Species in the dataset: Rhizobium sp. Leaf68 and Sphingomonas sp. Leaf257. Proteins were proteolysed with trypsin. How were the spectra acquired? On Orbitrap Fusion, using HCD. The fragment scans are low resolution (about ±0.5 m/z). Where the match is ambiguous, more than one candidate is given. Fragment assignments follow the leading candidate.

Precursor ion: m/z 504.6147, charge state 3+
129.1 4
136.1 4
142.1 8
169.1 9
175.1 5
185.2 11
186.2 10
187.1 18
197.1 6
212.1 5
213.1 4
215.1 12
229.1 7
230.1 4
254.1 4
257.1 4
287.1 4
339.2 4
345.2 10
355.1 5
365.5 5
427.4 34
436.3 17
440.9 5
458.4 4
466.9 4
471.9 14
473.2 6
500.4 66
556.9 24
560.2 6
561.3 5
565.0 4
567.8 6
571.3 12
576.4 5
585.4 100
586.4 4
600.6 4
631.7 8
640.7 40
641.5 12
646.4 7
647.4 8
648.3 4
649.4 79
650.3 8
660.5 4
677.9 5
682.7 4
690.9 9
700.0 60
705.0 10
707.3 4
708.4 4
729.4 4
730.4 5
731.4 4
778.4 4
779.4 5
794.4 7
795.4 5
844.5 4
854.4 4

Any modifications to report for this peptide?
No, there is none to report.

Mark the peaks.
175.1: y1; 345.2: y3; 571.3: y5; 436.3: y8(2+); 500.4: y10(2+); 556.9: y11(2+); 585.4: y12(2+); 649.4: y13(2+); 700.0: y14(2+); 215.1: b2; 690.9: y14-H2O(2+); 187.1: a2; 427.4: y8-H2O(2+) or y13-H2O(3+)

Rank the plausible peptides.
1. ITQGLGAGSRPEIGR - 99%

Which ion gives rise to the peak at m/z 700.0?
m/z 700.0 is y14(2+): the last 14 residues (TQGLGAGSRPEIGR), charge 2+.

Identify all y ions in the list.
y1, y3, y5, y8, y10, y11, y12, y13 and y14.

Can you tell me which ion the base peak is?
You are looking at y12(2+) at m/z 585.4, which corresponds to the last 12 residues (GLGAGSRPEIGR), charge 2+.